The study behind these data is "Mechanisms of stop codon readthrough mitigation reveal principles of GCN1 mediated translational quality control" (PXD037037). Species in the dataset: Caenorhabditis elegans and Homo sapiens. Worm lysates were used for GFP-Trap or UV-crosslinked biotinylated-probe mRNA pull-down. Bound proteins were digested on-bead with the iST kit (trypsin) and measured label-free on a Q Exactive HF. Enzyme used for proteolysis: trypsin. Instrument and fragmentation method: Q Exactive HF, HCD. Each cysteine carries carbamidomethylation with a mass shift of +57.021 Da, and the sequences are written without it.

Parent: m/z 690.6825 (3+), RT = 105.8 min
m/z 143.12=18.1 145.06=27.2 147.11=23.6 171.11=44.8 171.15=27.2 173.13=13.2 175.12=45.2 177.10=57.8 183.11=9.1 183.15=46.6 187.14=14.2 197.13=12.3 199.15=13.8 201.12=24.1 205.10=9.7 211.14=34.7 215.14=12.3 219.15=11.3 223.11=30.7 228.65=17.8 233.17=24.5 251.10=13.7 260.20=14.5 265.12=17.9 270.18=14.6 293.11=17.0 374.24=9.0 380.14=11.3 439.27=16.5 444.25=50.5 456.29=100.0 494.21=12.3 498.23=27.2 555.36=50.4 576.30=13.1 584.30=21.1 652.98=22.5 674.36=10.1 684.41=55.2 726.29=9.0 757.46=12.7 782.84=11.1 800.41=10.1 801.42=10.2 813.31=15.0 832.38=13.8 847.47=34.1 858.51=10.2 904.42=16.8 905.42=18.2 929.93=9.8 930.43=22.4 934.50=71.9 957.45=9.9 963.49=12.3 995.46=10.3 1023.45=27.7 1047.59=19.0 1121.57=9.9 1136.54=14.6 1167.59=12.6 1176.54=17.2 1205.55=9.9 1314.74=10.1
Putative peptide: SGSSEGNHGPIISYEVPLAR - 99%
Mods: none | Calculated mass: 2069.0178 Da | Bond coverage: 10 of 19 | Organism: Caenorhabditis elegans | Neutral mass: 2069.026 Da
Identified fragments: 456.29 is y4, 934.50 is y8, 684.41 is y6, 555.36 is y5, 175.12 is y1, 847.47 is y7, 1023.45 is b11, 145.06 is b2, 1047.59 is y9, 228.65 is y4²⁺, 904.42 is b18-NH3²⁺, 439.27 is y4-NH3, 813.31 is b9, 1136.54 is b12, 963.49 is y18²⁺, 380.14 is internal SYE, 995.46 is a11, 1314.74 is y12, 1205.55 is b13-H2O